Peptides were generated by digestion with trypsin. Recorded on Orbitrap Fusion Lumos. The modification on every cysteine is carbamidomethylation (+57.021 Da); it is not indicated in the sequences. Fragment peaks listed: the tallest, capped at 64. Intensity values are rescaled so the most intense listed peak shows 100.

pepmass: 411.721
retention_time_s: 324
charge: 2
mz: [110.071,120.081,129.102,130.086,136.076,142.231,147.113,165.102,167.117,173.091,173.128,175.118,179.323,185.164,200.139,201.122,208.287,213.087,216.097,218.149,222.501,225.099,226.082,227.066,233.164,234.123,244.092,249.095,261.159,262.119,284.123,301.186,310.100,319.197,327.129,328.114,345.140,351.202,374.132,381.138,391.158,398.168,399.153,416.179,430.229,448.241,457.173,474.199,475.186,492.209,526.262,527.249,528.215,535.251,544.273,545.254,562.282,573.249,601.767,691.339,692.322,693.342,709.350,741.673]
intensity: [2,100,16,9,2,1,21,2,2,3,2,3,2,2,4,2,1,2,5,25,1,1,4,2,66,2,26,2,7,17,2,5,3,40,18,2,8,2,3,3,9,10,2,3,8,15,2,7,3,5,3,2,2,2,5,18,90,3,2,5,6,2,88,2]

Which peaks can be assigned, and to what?
147.11 is y_1 +K, 218.15 is y_2 +A, 319.20 is y_3 +T, 448.24 is y_4 +E, 562.28 is y_5 +N, 709.35 is y_6 +F, 261.16 is b_2 +LF, 129.10 is y_1-H2O, 130.09 is y_1-NH3, 200.14 is y_2-H2O, 201.12 is y_2-NH3, 301.19 is y_3-H2O, 430.23 is y_4-H2O, 544.27 is y_5-H2O, 545.25 is y_5-NH3, 691.34 is y_6-H2O, 692.32 is y_6-NH3, 233.16 is a_2, 173.09 is internal TA, 216.10 is internal NE-CO, 226.08 is internal NE-H2O, 234.12 is internal FN-CO, 244.09 is internal NE, 262.12 is internal FN, 327.13 is internal NET-H2O, 345.14 is internal NET, 391.16 is internal FNE, 416.18 is internal NETA, 492.21 is internal FNET, 120.08 is imm F

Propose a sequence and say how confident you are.
LFNETAK
Conf.: near certain
Next best: -

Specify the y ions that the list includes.
y1, y2, y3, y4, y5 and y6.

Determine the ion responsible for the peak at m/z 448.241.
Ion: y_4. m/z: 448.241. Corresponds to the last 4 residues (ETAK), charge 1+.

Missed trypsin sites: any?
Zero missed sites.